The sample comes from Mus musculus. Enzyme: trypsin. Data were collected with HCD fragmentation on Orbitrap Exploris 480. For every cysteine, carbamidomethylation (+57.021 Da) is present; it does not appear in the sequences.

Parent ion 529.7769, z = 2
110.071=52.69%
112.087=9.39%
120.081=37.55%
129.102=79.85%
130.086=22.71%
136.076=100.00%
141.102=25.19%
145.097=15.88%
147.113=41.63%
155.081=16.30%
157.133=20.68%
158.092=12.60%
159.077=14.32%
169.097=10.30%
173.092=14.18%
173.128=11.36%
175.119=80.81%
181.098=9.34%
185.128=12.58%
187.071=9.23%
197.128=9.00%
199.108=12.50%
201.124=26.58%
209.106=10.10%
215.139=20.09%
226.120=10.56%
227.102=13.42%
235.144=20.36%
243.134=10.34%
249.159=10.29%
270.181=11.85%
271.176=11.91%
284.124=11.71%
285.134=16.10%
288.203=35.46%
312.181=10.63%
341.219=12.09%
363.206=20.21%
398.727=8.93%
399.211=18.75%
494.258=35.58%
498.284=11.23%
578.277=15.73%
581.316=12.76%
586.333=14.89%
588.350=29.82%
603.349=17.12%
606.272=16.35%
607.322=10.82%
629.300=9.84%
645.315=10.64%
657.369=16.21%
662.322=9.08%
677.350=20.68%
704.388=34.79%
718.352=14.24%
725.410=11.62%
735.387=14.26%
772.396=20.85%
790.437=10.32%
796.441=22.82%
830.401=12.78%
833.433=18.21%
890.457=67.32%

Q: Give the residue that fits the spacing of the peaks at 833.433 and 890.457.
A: The gap equals 57.024 and corresponds to glycine (G), which has a residue mass of 57.021.

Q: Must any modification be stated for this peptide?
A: No reportable modification.

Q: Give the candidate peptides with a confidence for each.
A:
1) APGETSLIDR	90%
2) APGETSLDIR	5%
The order of two neighbouring residues is in doubt.

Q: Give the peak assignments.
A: 112.087 -> R-NH3 immonium; 141.102 -> a2; 158.092 -> y1-NH3; 169.097 -> b2; 175.119 -> y1; 226.120 -> b3; 284.124 -> internal PGE; 494.258 -> y9^2+; 603.349 -> y5; 704.388 -> y6; 833.433 -> y7; 890.457 -> y8

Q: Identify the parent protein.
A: E3 ubiquitin-protein ligase HECTD1 (Hectd1, Q69ZR2), residues 1011 to 1020.